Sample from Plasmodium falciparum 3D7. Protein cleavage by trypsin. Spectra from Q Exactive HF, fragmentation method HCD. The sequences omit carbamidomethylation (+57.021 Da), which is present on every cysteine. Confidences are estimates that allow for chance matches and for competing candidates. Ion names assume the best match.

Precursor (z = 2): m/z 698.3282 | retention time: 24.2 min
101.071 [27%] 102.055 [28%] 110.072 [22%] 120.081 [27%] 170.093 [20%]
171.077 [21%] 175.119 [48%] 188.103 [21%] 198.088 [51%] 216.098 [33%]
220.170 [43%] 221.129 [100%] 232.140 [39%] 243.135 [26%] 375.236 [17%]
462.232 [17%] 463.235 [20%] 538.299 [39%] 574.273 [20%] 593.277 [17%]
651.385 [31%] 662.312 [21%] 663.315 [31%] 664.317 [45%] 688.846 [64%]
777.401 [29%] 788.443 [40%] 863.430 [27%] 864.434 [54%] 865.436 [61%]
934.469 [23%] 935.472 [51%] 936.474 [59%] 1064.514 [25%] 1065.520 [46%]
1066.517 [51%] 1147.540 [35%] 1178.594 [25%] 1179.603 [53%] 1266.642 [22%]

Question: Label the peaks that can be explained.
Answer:
| m/z | ion |
|---|---|
| 175.119 | y1 |
| 375.236 | y3 |
| 538.299 | y4 |
| 651.385 | y5 |
| 788.443 | y6 |
| 1147.540 | y9 |
| 574.273 | y9^2 |
| 221.129 | a2 |
| 102.055 | imm E |
| 110.072 | imm H |
| 120.081 | imm F |

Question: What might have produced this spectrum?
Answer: TFDEDHLYSIR (confidence 99%)

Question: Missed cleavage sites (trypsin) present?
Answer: Zero.